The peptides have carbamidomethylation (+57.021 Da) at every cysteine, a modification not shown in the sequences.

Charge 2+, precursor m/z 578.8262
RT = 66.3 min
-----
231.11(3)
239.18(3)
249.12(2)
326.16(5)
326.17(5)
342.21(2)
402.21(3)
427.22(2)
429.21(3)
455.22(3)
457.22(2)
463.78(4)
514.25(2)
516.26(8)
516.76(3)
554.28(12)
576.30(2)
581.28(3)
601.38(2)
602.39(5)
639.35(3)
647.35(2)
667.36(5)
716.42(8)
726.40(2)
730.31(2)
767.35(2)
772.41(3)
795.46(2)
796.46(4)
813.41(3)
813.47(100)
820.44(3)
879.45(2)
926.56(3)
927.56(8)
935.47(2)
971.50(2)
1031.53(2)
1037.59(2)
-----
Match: ETLPDLEVIK
Probability correct: 0.90
Competing matches: none close
Explained intensity: 59%; Cleavages seen: 4 of 9; Observed mass: 1155.638 Da; Residues whose order the peaks leave open: E1-T2, L6-K10
Matched peaks:
ion	m/z
b_3-H2O	326.17
y_8++	463.78
internal PDLEV	554.28
y_5	601.38
y_6	716.42
y_7-H2O	795.46
y_7	813.47
b_8-H2O	879.45
y_8	926.56

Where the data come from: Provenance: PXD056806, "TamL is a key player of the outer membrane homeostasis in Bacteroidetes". Biological source: Flavobacterium johnsoniae. Sample details: medium: CYE medium. Proteins were digested with trypsin. Instrument | timsTOF Pro.